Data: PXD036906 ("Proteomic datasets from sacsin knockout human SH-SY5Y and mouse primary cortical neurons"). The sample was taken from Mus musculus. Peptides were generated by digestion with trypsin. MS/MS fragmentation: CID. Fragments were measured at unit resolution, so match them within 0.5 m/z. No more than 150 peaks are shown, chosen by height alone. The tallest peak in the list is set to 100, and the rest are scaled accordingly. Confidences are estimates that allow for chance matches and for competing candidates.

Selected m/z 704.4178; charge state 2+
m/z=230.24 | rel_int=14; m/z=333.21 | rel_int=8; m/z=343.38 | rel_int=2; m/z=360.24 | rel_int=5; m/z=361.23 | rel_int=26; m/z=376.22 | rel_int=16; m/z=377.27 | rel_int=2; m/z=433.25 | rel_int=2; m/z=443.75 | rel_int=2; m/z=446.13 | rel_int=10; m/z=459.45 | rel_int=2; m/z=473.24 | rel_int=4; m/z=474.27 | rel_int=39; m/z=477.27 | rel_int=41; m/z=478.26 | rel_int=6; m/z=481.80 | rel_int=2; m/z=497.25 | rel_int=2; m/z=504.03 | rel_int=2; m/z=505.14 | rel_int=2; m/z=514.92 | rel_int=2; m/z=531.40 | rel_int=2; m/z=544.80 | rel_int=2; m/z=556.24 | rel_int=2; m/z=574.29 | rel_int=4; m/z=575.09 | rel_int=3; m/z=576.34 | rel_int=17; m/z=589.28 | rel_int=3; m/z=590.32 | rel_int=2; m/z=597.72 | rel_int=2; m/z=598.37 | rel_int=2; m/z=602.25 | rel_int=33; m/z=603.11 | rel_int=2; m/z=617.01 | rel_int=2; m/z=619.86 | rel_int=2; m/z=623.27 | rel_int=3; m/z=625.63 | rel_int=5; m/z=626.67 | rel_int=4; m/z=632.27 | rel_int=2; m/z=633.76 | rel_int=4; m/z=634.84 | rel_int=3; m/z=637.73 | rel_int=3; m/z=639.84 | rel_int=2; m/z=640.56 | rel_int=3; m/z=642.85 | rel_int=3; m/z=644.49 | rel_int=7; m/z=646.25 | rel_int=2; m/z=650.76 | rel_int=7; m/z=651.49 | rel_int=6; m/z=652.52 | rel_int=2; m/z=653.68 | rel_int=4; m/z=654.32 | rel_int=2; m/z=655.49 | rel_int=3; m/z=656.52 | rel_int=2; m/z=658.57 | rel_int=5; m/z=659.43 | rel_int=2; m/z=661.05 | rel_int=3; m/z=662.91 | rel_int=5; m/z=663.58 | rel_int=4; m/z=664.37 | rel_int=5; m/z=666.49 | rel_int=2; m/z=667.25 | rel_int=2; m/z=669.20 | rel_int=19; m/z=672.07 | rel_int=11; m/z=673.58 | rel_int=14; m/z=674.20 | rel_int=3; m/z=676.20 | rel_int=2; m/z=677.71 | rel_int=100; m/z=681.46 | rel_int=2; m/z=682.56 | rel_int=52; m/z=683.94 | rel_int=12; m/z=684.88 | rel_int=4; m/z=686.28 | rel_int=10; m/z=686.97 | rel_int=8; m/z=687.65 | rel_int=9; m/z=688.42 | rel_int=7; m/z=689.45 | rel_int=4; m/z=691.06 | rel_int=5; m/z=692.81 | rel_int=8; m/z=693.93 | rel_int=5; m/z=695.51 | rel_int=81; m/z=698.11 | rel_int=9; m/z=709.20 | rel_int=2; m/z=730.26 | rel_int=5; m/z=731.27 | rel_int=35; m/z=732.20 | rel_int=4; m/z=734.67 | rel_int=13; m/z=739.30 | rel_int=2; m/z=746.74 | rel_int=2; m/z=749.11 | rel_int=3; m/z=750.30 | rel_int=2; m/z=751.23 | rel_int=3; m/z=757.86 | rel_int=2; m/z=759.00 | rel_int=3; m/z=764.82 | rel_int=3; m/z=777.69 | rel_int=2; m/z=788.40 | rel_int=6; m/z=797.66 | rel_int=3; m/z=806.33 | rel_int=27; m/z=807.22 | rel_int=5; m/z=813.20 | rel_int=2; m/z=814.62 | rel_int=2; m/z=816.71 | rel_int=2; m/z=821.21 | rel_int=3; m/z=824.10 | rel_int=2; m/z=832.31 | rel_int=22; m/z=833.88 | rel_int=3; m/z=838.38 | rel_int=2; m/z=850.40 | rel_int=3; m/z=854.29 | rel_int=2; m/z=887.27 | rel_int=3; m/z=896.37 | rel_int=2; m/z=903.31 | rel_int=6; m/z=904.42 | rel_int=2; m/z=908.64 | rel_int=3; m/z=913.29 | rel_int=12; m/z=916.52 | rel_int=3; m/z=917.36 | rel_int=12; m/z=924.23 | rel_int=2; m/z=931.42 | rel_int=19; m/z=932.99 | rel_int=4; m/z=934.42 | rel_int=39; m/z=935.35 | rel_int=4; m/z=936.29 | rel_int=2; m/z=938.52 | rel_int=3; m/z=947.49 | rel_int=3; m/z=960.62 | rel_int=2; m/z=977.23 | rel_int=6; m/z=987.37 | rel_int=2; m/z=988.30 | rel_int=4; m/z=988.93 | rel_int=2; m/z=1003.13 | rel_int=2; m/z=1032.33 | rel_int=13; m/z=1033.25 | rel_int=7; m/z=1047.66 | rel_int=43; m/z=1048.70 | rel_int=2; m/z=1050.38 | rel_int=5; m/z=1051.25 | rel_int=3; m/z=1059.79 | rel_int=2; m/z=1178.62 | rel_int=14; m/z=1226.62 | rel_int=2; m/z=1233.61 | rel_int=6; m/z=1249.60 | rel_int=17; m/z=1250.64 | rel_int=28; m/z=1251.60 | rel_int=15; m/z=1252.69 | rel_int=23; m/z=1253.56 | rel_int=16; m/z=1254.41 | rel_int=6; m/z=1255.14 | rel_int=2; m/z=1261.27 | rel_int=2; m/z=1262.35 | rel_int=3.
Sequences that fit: {"[TMT6plex]-MLQETVTK[TMT6plex]": 0.99}
Mods: a TMT 6/10/11-plex tag on the N-terminus and a TMT 6/10/11-plex tag on K8
Theoretical neutral mass: 1406.8209 Da
Intensity explained: 51%
Cleavages seen: 7 of 7
Protein: GRIP and coiled-coil domain-containing protein 2 (Gcc2, Q8CHG3)
Protein's organism: Mus musculus
Observed mass: 1406.821 Da
Stretches of unproven order: none
Annotated peaks: 333.21 a(1)+; 361.23 b(1)+; 376.22 y(1)+; 377.27 y(1)+ iso1; 446.13 a(2)+; 474.27 b(2)+; 477.27 y(2)+; 478.26 y(2)+ iso1; 574.29 a(3)+; 576.34 y(3)+; 602.25 b(3)+; 603.11 b(3)+ iso1; 677.71 y(4)+; 695.51 parent-H2O++; 731.27 b(4)+; 732.20 b(4)+ iso1; 788.40 y(5)-H2O+; 806.33 y(5)+; 807.22 y(5)+ iso1; 832.31 b(5)+; 916.52 y(6)-H2O+; 917.36 y(6)-NH3+; 931.42 b(6)+; 934.42 y(6)+; 935.35 y(6)+ iso1; 1032.33 b(7)+; 1033.25 b(7)+ iso1; 1047.66 y(7)+; 1048.70 y(7)+ iso1